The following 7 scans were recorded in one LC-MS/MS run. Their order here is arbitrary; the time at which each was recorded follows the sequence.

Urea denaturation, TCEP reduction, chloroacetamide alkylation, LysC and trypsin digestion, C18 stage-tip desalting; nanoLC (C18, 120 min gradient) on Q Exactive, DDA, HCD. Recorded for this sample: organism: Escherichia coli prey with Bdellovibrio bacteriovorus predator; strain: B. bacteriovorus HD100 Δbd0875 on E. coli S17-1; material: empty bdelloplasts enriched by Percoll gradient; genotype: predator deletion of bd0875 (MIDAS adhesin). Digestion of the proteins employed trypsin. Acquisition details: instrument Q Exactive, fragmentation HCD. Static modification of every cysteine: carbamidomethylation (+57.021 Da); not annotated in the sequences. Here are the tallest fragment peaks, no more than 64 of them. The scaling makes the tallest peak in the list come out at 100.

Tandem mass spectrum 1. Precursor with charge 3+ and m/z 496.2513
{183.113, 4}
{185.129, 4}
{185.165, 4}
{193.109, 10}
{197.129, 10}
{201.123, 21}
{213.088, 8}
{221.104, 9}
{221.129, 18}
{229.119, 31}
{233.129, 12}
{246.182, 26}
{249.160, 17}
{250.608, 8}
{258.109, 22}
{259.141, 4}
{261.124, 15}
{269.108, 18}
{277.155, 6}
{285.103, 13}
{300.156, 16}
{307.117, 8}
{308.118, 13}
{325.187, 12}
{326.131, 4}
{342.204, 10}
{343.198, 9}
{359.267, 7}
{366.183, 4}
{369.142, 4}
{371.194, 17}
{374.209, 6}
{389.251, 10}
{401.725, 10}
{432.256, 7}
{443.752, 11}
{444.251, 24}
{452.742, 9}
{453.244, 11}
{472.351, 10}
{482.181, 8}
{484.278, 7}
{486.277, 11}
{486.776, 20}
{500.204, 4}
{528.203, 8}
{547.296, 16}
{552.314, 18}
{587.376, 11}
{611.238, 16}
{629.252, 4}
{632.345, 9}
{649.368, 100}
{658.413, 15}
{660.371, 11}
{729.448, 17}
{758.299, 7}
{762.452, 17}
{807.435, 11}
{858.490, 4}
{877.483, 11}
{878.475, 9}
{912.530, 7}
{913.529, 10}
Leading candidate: HM[Oxidation]GWTEAADLIVK - 0.90; else HMGW[Oxidation]TEAADLIVK - 0.05
Assignments for the leading candidate:
  246.18 y2
  359.27 y3
  472.35 y4
  587.38 y5
  658.41 y6
  729.45 y7
  858.49 y8
  285.10 b2
  528.20 b4
  629.25 b5
  758.30 b6
  221.10 b2-CH4SO
  611.24 b5-H2O
tR = 54.8 min

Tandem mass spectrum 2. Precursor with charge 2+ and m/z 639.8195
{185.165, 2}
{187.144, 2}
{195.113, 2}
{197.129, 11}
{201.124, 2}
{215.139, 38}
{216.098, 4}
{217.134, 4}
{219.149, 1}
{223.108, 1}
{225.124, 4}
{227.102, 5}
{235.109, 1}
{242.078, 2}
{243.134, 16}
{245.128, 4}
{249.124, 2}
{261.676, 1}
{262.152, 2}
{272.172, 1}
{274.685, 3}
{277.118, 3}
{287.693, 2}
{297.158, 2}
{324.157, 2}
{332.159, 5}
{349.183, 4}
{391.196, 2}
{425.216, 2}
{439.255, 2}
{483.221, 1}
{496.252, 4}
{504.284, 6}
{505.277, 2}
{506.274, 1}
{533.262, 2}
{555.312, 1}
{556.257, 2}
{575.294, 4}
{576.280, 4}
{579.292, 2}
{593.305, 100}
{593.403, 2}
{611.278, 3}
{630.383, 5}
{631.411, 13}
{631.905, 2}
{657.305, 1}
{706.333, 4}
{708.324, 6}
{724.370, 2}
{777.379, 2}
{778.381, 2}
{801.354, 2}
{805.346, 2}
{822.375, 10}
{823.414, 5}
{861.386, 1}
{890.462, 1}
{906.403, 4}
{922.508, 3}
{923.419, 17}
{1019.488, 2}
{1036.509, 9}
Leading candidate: ELLTNDPFSSR - 0.99
Assignments:
  262.15 y2
  349.18 y3
  496.25 y4
  593.31 y5
  297.16 y5(2+)
  822.38 y7
  923.42 y8
  1036.51 y9
  575.29 y10(2+)
  243.13 b2
  245.13 y2-NH3
  332.16 y3-NH3
  576.28 y5-NH3
  805.35 y7-NH3
  906.40 y8-NH3
  1019.49 y9-NH3
  225.12 b2-H2O
  439.26 b4-H2O
  215.14 a2
  216.10 internal TN
  235.11 internal FS
tR = 43.6 min

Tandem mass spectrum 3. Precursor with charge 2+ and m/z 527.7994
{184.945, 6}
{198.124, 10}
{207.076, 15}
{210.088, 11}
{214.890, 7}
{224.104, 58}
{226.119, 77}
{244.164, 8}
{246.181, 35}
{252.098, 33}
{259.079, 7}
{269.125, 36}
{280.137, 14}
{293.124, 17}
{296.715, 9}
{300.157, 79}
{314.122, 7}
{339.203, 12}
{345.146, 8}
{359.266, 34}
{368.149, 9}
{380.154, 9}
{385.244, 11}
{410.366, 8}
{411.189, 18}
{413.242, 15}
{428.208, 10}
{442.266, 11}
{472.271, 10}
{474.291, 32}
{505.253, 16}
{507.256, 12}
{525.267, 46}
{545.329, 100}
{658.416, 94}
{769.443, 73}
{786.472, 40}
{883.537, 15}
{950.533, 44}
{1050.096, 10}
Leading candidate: NGPQLADLVK - 0.99
Assignments:
  246.18 y2
  359.27 y3
  474.29 y4
  545.33 y5
  658.42 y6
  786.47 y7
  883.54 y8
  442.27 y8(2+)
  269.13 b3
  769.44 y7-NH3
  252.10 b3-NH3
  380.15 b4-NH3
  198.12 internal PQ-CO
  226.12 internal PQ
  300.16 internal LAD
  339.20 internal PQL
  413.24 internal LADL
  525.27 internal PQLAD
tR = 34.0 min

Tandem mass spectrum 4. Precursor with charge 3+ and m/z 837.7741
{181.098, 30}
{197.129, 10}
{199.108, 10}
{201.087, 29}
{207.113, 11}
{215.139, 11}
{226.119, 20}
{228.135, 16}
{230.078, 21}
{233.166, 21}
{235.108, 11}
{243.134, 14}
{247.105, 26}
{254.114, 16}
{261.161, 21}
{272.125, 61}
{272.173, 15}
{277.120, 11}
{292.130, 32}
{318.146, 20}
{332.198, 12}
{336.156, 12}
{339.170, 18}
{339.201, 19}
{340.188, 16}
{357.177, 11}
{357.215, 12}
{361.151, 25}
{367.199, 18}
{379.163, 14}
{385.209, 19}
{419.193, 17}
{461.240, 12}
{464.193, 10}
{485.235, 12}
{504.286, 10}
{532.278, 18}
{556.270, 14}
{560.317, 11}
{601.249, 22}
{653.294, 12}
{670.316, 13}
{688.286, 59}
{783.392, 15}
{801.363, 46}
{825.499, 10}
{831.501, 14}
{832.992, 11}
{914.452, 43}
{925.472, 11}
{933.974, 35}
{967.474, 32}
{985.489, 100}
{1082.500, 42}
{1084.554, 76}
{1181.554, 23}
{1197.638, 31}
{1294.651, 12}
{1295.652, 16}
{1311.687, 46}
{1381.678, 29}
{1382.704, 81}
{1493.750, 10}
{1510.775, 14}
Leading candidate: EAAIFLPTGTQANLVALLSHCER - 0.95
Assignments:
  464.19 y3
  601.25 y4
  688.29 y5
  801.36 y6
  914.45 y7
  985.49 y8
  1084.55 y9
  1197.64 y10
  1311.69 y11
  1382.70 y12
  1510.78 y13
  933.97 y17(2+)
  201.09 b2
  272.13 b3
  385.21 b4
  532.28 b5
  967.47 y8-H2O
  1294.65 y11-NH3
  1493.75 y13-NH3
  925.47 y17-NH3(2+)
  254.11 b3-H2O
  367.20 b4-H2O
  357.22 a4
  504.29 a5
  181.10 internal PT-H2O
  199.11 internal PT
  228.14 internal NL
  233.17 internal IF-CO
  261.16 internal IF
  332.20 internal AIF
  357.18 internal PTGT
  485.24 internal PTGTQ
  556.27 internal PTGTQA
  1295.65 y11-NH3 isotope
tR = 100.3 min

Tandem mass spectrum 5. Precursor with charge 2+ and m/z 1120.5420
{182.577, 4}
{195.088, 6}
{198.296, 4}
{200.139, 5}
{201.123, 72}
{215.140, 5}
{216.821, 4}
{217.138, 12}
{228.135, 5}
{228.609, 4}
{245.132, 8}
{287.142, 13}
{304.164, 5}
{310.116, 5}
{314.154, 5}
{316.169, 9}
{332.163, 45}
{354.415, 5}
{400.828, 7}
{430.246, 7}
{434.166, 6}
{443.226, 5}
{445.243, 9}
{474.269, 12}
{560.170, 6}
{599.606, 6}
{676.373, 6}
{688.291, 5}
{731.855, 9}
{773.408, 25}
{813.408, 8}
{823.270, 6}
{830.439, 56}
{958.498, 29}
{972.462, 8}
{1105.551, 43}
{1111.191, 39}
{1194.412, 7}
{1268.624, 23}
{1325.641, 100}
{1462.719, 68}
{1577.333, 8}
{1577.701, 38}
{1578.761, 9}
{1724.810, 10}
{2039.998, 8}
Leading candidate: TVMLAFDHGYFQGPTTGLER - 0.99
Assignments:
  304.16 y2
  474.27 y4
  676.37 y6
  773.41 y7
  830.44 y8
  958.50 y9
  1105.55 y10
  1268.62 y11
  1325.64 y12
  1462.72 y13
  731.86 y13(2+)
  1724.81 y15
  2040.00 y18
  201.12 b2
  332.16 b3
  445.24 b4
  972.46 b9
  813.41 y8-NH3
  314.15 b3-H2O
  195.09 internal HG
  217.14 internal ML-CO
  245.13 internal ML
  310.12 internal DHG
  316.17 internal MLA
tR = 67.6 min

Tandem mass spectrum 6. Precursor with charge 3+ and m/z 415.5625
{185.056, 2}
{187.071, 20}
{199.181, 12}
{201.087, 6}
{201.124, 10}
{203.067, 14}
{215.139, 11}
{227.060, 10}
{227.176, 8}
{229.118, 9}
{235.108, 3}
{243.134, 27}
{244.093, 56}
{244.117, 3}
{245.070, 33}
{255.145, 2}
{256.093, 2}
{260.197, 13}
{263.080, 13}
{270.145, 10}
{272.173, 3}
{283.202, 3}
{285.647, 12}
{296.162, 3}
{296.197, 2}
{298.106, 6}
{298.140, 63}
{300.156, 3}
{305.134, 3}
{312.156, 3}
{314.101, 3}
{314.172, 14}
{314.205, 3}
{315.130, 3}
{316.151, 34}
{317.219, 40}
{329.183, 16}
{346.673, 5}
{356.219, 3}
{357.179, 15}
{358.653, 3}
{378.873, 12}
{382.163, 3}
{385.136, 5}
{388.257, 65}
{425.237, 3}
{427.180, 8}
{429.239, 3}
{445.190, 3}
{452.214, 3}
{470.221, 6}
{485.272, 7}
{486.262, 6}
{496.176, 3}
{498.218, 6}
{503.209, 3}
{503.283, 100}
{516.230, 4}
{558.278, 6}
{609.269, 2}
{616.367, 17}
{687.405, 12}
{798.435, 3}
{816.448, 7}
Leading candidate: DSILEAIDAGIK - 0.99
Assignments:
  260.20 y2
  317.22 y3
  388.26 y4
  503.28 y5
  616.37 y6
  687.41 y7
  816.45 y8
  203.07 b2
  316.15 b3
  429.24 b4
  558.28 b5
  485.27 y5-H2O
  486.26 y5-NH3
  798.44 y8-H2O
  185.06 b2-H2O
  298.14 b3-H2O
  187.07 internal DA
  199.18 internal IL-CO
  201.09 internal EA
  201.12 internal SI
  215.14 internal LE-CO
  227.18 internal IL
  229.12 internal ID
  243.13 internal LE
  244.09 internal DAG
  296.16 internal LEA-H2O
  300.16 internal AID
  314.17 internal LEA
  356.22 internal ILE
  357.18 internal IDAG
tR = 85.9 min

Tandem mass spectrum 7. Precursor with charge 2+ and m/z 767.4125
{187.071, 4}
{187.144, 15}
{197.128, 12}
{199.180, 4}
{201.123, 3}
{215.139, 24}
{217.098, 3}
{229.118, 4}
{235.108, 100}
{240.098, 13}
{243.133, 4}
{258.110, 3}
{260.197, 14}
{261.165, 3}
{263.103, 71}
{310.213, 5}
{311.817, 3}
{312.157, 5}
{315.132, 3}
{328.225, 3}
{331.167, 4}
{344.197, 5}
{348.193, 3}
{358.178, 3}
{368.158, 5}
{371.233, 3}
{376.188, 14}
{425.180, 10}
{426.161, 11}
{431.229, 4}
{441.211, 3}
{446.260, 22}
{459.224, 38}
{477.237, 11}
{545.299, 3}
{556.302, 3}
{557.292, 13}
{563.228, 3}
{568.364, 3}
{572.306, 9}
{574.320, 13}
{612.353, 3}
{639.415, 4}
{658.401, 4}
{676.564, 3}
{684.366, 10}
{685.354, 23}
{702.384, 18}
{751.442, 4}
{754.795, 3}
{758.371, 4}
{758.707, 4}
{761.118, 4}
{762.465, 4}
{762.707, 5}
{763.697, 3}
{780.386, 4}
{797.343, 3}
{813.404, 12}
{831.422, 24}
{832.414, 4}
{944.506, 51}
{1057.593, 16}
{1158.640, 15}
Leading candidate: DFLTLLEQQGELK - 0.99
Assignments:
  260.20 y2
  446.26 y4
  574.32 y5
  702.38 y6
  831.42 y7
  944.51 y8
  1057.59 y9
  1158.64 y10
  263.10 b2
  376.19 b3
  477.24 b4
  371.23 y3-H2O
  557.29 y5-NH3
  684.37 y6-H2O
  685.35 y6-NH3
  813.40 y7-H2O
  358.18 b3-H2O
  459.22 b4-H2O
  572.31 b5-H2O
  235.11 a2
  348.19 a3
  187.07 internal GE
  187.14 internal LT-CO
  197.13 internal LT-H2O
  215.14 internal LT
  240.10 internal EQ-H2O
  243.13 internal LE
  258.11 internal EQ
  310.21 internal LTL-H2O
  315.13 internal QGE
  328.23 internal LTL
tR = 110.0 min